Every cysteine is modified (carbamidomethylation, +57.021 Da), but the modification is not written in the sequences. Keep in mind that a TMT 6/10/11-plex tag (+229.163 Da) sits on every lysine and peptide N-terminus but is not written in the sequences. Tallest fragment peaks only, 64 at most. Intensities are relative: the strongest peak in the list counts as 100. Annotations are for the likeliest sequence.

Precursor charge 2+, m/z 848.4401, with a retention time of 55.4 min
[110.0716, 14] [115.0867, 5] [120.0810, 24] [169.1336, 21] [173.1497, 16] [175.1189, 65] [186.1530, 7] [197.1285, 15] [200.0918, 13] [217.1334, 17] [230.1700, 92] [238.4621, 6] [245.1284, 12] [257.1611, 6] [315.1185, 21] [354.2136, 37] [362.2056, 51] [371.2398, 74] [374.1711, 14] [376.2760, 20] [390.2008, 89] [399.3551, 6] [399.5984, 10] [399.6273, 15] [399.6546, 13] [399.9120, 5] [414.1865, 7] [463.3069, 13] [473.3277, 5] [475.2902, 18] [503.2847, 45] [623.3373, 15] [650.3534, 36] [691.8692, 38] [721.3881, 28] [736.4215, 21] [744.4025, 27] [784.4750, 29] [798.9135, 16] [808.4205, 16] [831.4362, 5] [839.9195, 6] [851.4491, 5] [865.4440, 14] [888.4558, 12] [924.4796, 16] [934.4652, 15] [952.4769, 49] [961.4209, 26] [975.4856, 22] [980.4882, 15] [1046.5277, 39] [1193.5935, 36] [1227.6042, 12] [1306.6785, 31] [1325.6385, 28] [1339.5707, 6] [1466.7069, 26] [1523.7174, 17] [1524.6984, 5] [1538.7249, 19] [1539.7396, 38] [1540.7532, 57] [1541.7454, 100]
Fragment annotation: y1 +R (175.1189); y3 +PV (371.2398); y6 +PFE (744.4025); y7 +S (831.4362); y8 +G (888.4558); y9 +S (975.4856); y10 +A (1046.5277); y11 +F (1193.5935); y12 +L (1306.6785); b1 +C (390.2008); b2 +L (503.2847); b3 +F (650.3534); b4 +A (721.3881); b5 +S (808.4205); b6 +G (865.4440); b7 +S (952.4769); b10 +PFE (1325.6385); y2-NH3 (257.1611); y3-NH3 (354.2136); b7-H2O (934.4652); a1 (362.2056); a2 (475.2902); a7 (924.4796); precursor-NH3^2 (839.9195); internal-PV-CO (169.1336); internal-PV (197.1285); internal-PF-CO (217.1334); internal-PF (245.1284); internal-PFE (374.1711); Imm-F (120.0810); cleaved tag (230.1700)
Call: CLFASGSPFEPVR - 99%
Mods: only the fixed ones | Calculated mass: 1694.8653 Da | Precursor mass error: +0.2 ppm | Bonds covered: 9 of 12 | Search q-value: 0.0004 | Organism: Rattus norvegicus

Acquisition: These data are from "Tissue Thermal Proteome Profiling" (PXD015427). The sample material stems from Rattus norvegicus. The digesting enzyme was trypsin. Recorded with HCD fragmentation (instrument: Q Exactive).